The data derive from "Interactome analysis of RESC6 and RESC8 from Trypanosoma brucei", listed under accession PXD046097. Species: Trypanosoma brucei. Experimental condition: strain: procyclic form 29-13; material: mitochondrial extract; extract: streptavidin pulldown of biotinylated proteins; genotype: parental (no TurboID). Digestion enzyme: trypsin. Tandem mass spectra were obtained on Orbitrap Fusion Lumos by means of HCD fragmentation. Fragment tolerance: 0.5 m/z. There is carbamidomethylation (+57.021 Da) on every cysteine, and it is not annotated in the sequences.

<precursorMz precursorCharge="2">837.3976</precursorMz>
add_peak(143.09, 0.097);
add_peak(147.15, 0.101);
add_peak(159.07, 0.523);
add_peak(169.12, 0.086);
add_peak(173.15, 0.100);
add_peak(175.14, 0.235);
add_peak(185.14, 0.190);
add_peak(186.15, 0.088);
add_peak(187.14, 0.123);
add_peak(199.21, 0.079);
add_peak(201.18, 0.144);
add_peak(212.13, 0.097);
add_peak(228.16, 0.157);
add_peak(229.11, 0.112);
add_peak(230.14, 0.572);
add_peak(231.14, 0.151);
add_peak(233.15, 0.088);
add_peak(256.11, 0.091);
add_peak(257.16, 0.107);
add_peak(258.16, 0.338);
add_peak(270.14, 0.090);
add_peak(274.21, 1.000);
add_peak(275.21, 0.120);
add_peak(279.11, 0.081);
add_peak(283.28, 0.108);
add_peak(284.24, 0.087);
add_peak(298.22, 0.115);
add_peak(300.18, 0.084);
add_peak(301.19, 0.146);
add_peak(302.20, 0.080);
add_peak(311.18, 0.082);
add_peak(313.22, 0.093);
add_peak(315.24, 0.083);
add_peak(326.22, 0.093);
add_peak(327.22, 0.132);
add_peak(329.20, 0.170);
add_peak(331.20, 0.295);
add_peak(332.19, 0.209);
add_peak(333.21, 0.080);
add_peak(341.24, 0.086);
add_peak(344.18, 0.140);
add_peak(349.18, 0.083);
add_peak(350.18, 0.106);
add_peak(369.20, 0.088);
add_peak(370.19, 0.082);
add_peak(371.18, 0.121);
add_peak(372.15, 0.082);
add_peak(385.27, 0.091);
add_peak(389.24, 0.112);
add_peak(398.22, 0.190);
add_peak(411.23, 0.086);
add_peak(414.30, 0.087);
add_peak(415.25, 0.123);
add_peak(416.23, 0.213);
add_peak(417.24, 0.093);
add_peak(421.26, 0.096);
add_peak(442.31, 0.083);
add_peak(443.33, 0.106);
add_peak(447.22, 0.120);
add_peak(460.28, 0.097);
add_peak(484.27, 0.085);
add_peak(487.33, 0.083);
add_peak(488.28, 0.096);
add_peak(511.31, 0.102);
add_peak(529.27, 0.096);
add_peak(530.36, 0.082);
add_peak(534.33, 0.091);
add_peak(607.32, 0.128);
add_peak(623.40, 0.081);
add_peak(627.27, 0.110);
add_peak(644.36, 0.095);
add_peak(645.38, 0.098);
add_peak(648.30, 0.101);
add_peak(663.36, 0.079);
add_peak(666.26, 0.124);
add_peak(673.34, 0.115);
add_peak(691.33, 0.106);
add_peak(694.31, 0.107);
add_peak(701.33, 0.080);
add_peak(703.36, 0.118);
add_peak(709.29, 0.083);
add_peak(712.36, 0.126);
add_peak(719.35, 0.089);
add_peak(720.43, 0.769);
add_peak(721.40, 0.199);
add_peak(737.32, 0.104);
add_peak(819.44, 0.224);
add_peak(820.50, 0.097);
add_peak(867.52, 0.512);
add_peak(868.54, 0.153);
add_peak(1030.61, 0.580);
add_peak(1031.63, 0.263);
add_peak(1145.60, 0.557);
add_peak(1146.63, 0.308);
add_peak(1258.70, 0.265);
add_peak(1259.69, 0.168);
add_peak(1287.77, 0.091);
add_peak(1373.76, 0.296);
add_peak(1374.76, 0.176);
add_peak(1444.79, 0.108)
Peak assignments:
m/z 159.07: b2
m/z 175.14: y1
m/z 212.13: b3-H2O
m/z 230.14: b3
m/z 274.21: y2
m/z 283.28: b4-H2O
m/z 301.19: b4
m/z 389.24: y3
m/z 398.22: b5-H2O
m/z 416.23: b5
m/z 442.31: y4-H2O
m/z 443.33: y4-NH3
m/z 460.28: y4
m/z 511.31: b6-H2O
m/z 529.27: b6
m/z 623.40: y5
m/z 644.36: b7
m/z 703.36: y6-NH3
m/z 720.43: y6
m/z 721.40: y6 isotope
m/z 867.52: y7
m/z 868.54: y7 isotope
m/z 1030.61: y8
m/z 1031.63: y8 isotope
m/z 1145.60: y9
m/z 1146.63: y9 isotope
m/z 1258.70: y10
m/z 1259.69: y10 isotope
m/z 1373.76: y11
m/z 1374.76: y11 isotope
m/z 1444.79: y12
Putative peptide: SAAADLDYFPYADVR
Estimated confidence: 0.99
Lower-ranked matches: none in contention
Formula: C76H108N18O25 | Calculated monoisotopic mass: 1672.7733 Da | Explained intensity: 52% | Cleavages seen: 13 of 14 | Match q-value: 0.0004 | Protein match: Uncharacterized protein (Tb09.160.0790, Q38FW0) | Protein positions: 351-365 | Protein's organism: Trypanosoma brucei | Neutral mass: 1672.781 Da | Order taken from the database: S1-A2